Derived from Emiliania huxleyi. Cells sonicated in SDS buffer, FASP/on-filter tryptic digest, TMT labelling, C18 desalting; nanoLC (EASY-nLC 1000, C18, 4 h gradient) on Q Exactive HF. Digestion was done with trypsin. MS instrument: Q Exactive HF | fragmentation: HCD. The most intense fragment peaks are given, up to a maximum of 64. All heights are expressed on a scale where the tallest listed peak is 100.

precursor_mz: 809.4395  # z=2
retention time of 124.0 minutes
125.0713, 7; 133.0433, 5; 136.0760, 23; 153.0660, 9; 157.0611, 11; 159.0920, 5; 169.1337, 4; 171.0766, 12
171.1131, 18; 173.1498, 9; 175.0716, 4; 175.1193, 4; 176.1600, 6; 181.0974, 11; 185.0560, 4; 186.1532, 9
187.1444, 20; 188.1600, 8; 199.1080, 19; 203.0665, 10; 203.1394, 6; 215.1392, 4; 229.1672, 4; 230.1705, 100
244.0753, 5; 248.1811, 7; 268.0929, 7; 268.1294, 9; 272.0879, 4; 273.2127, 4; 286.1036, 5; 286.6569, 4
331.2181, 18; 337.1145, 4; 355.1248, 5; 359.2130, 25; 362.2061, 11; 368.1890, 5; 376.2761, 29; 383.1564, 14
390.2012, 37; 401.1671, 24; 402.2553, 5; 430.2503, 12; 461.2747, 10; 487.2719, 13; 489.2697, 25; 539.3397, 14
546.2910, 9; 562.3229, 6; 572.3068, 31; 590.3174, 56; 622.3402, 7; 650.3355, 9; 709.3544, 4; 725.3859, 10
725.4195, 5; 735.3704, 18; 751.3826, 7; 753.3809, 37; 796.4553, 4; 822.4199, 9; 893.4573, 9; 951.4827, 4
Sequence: (tmt)-EAGYTAAWYK(tmt) - 0.99
Elemental formula: C71[13C]8H114N14[15N]2O20
Calculated mass: 1616.8604 Da
Protein: Transketolase (EMIHUDRAFT_437959, R1DMT8)
Protein's organism: Emiliania huxleyi
Peptide ends: one end was not made by the enzyme
What each peak is:
y1: 376.2761
y2: 539.3397
y3: 725.4195
y4: 796.4553
b1: 359.2130
b2: 430.2503
b3: 487.2719
b4: 650.3355
b5: 751.3826
b6: 822.4199
b7: 893.4573
a1: 331.2181
a2: 402.2553
a4: 622.3402
imm Y: 136.0760
imm W: 159.0920
cleaved tag: 230.1705